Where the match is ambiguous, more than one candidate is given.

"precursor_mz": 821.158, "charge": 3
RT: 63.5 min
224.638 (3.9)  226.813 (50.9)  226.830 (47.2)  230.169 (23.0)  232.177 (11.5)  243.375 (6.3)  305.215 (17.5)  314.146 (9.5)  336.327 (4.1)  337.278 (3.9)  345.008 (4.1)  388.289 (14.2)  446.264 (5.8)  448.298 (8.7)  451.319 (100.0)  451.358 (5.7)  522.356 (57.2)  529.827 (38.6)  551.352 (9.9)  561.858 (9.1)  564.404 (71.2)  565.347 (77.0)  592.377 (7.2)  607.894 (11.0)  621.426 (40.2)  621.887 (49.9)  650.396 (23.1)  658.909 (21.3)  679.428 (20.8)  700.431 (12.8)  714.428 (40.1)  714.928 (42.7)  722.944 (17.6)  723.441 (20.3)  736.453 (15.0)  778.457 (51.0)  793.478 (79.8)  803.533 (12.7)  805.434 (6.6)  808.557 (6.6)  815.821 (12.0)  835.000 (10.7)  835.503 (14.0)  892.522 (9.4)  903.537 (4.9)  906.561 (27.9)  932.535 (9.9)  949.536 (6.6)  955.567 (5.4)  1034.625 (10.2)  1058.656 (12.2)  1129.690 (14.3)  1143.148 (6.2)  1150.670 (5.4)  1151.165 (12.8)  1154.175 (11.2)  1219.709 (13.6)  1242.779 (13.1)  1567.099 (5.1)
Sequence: [+304.2071]-K[+304.2071]ASYAIGQQIGGN[+0.9840]LK[+304.2071]
Reliability: 99%
Also possible: -
Mods: a TMTpro tag on the N-terminus, a TMTpro tag on K1, deamidation on N13 and a TMTpro tag on K15 | Monoisotopic mass: 2460.4522 Da | Backbone bonds with an ion: 13 of 14 | From protein: Peptidyl-prolyl cis-trans isomerase (fkpA, Q6MK44) | Residues: 32-46 | Observed mass: 2460.452 Da | Stretches of unproven order: K1-A2
Matched peaks:
- intact tag, 305.215
- internal GQQ, 314.146
- b3^2, 448.298
- y1, 451.319
- b4^2, 529.827
- y2, 564.404
- b5^2, 565.347
- b6^2, 621.887
- b7^2, 650.396
- y3, 679.428
- b8^2, 714.428
- b8^2 isotope, 714.928
- y4, 736.453
- b9^2, 778.457
- y5, 793.478
- b2, 808.557
- b10^2, 835.000
- b10^2 isotope, 835.503
- y6, 906.561
- b13^2, 949.536
- y7, 1034.625
- b4, 1058.656
- b5, 1129.690
- y9, 1219.709
- b6, 1242.779

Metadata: Digestion: trypsin. Tandem mass spectra were obtained on Orbitrap Fusion Lumos.